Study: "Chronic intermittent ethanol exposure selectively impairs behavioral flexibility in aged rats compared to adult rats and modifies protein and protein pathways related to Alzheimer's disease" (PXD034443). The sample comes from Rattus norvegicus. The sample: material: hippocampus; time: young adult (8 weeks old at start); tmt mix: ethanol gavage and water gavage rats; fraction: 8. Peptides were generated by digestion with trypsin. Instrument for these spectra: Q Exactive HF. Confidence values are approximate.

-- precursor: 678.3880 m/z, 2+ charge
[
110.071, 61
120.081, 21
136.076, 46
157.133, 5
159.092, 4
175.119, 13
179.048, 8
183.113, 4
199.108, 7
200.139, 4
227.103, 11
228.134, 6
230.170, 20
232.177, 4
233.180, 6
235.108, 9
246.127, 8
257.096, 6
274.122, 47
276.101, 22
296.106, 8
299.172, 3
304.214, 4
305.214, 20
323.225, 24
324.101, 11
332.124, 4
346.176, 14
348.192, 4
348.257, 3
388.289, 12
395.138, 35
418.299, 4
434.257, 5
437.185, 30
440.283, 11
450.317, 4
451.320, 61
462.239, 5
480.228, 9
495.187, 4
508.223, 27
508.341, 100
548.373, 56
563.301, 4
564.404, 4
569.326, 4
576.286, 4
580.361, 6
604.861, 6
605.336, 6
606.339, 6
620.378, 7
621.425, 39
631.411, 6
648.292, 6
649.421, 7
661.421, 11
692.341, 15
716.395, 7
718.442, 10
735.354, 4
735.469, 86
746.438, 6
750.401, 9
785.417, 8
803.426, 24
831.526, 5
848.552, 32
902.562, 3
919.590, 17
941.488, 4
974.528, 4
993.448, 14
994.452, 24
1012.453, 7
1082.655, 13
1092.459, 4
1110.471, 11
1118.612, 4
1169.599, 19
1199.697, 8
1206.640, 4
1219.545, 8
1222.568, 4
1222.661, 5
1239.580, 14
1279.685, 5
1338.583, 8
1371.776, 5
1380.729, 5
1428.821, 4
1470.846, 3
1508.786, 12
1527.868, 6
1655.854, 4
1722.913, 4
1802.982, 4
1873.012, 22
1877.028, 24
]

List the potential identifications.
IC[Carbamidomethyl]YAINLGK[TMTpro] (very high)

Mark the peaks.
ion	m/z
imm. Y	136.076
a2	246.127
b2	274.122
int(AIN)	299.172
tag ion	305.214
int(YAI)	348.192
int(C[Carbamidomethyl]YA)	395.138
b3	437.185
y1	451.320
a4	480.228
b4	508.223
y2	508.341
y3	621.425
y4-NH3	718.442
b6	735.354
y4	735.469
y5-NH3	831.526
y5	848.552
y6-NH3	902.562
y6	919.590
y7	1082.655

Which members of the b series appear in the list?
b2, b3, b4 and b6.